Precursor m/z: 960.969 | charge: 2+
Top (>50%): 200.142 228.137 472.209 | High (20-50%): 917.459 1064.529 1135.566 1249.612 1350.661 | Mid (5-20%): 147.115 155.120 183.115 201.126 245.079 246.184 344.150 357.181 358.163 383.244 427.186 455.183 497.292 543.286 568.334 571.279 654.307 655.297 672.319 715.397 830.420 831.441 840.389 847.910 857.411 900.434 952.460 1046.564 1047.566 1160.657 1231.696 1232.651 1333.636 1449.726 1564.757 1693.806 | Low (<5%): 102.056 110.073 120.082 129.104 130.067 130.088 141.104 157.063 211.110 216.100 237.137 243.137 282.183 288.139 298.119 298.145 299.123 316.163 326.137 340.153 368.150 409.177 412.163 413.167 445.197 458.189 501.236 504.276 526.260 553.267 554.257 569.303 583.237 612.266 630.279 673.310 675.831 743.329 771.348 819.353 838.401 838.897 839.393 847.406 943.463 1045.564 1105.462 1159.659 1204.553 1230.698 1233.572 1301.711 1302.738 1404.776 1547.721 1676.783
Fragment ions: y1 +K at 147.115 | y2 +V at 246.184 | y3 +H at 383.244 | y4 +N at 497.292 | y6 +FA at 715.397 | y7 +D at 830.420 | y8 +S at 917.459 | y9 +F at 1064.529 | y10 +A at 1135.566 | y11 +N at 1249.612 | y12 +T at 1350.661 | y12(2+) at 675.831 | y13 +V at 1449.726 | y14 +D at 1564.757 | y15 +E at 1693.806 | y15(2+) at 847.406 | b2 +NI at 228.137 | b3 +E at 357.181 | b4 +D at 472.209 | b5 +V at 571.279 | b8 +TNA at 857.411 | y1-H2O at 129.104 | y1-NH3 at 130.088 | y8-NH3 at 900.434 | y12-NH3 at 1333.636 | y14-NH3 at 1547.721 | y15-NH3 at 1676.783 | y15-H2O(2+) at 838.401 | y15-NH3(2+) at 838.897 | b2-NH3 at 211.110 | b3-NH3 at 340.153 | b4-NH3 at 455.183 | b5-H2O at 553.267 | b5-NH3 at 554.257 | b6-NH3 at 655.297 | b8-H2O at 839.393 | b8-NH3 at 840.389 | a2 at 200.142 | a5 at 543.286 | parent-NH3(2+) at 952.460 | int(VT-H2O) at 183.115 | int(VT) at 201.126 | int(TN) at 216.100 | int(HV) at 237.137 | int(IE) at 243.137 | int(ED) at 245.079 | int(EDV-H2O) at 326.137 | int(EDV) at 344.150 | int(IED) at 358.163 | int(EDVT) at 445.197 | E immonium at 102.056 | H immonium at 110.073 | F immonium at 120.082 | y15(2+) M+1 at 847.910
Best match: NIEDVTNAFSDFANHVK
Confidence in the match: firm, 99%
Intensity explained: 76%
Bond coverage: 14 of 16
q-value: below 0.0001
Neutral mass: 1919.923 Da

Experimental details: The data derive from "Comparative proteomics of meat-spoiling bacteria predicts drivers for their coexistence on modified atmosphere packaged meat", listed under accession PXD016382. Sample details: material: bacterial cells; medium: meat simulation medium; time: exponential growth phase. Peptides were generated by digestion with trypsin. Instrument and fragmentation method: Q Exactive HF-X, HCD.